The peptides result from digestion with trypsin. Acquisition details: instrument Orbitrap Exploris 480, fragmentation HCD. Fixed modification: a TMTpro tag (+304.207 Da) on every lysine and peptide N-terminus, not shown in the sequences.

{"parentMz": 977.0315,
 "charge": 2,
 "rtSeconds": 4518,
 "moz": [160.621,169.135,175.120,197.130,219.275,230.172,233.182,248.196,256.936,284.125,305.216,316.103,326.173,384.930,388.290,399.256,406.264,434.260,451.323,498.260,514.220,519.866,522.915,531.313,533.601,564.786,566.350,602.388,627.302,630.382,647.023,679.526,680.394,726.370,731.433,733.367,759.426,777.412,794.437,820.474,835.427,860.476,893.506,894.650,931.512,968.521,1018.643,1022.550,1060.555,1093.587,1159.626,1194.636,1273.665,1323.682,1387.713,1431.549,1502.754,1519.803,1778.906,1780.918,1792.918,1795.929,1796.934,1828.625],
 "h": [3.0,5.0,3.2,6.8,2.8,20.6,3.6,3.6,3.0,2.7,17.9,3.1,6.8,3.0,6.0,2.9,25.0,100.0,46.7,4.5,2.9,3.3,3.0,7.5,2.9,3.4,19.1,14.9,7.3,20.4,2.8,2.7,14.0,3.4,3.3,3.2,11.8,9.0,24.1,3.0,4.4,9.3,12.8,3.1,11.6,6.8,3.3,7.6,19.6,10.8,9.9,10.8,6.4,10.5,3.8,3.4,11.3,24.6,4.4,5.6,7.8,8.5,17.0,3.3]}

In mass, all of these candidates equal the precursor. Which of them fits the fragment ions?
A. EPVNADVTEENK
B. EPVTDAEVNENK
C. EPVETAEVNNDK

C fits best.

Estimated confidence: confident
Ions assigned: 169.135 = PV-CO internal, 197.130 = PV internal, 305.216 = intact tag, 326.173 = PVE internal, 406.264 = a1, 434.260 = b1, 451.323 = y1, 498.260 = PVETA internal, 531.313 = b2, 566.350 = y2, 602.388 = a3, 627.302 = PVETAE internal, 630.382 = b3, 680.394 = y3, 731.433 = a4, 759.426 = b4, 777.412 = y4-NH3, 794.437 = y4, 860.476 = b5, 893.506 = y5, 931.512 = b6, 968.521 = precursor-NH3++, 1022.550 = y6, 1060.555 = b7, 1093.587 = y7, 1159.626 = b8, 1194.636 = y8, 1273.665 = b9, 1323.682 = y9, 1387.713 = b10, 1519.803 = y11